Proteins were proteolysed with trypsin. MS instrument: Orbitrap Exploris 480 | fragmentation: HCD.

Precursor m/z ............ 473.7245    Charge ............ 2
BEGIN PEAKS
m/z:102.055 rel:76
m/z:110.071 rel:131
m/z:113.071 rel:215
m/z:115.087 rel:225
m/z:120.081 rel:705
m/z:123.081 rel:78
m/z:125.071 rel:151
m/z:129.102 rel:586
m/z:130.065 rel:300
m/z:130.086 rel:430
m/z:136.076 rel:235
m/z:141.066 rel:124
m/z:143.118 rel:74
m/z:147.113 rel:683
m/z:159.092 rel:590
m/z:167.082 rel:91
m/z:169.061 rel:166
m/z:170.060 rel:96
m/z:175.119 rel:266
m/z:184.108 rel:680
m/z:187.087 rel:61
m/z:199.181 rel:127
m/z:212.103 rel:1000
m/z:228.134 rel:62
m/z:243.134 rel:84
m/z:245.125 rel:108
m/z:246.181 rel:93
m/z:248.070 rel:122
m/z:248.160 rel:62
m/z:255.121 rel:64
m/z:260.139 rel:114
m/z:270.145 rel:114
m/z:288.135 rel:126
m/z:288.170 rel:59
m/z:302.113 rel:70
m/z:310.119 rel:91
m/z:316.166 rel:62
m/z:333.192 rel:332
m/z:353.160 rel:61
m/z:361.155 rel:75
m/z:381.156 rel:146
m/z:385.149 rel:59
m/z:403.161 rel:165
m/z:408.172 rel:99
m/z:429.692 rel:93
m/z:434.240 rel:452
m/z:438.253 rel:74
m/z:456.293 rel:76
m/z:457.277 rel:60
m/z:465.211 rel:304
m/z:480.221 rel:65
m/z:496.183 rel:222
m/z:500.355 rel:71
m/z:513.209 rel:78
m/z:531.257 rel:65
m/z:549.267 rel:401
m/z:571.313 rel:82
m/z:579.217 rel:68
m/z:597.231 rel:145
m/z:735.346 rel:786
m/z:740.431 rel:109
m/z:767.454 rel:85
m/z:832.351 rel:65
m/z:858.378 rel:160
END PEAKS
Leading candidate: [+26.0157]-ANWDTWK, 0.70 / none of these, 0.30
Measured neutral mass: 945.434 Da
Peak annotations:
| m/z | ion |
|---|---|
| 129.102 | y1-H2O |
| 130.086 | y1-NH3 |
| 147.113 | y1 |
| 159.092 | Imm-W |
| 184.108 | a2 |
| 212.103 | b2 |
| 260.139 | internal TW-CO |
| 288.135 | internal TW |
| 302.113 | internal WD |
| 316.166 | y2-NH3 |
| 333.192 | y2 |
| 381.156 | b3-NH3 |
| 385.149 | internal WDT-H2O |
| 403.161 | internal WDT |
| 434.240 | y3 |
| 465.211 | precursor-NH3++ |
| 496.183 | b4-NH3 |
| 513.209 | b4 |
| 531.257 | y4-H2O |
| 549.267 | y4 |
| 597.231 | b5-NH3 |
| 735.346 | y5 |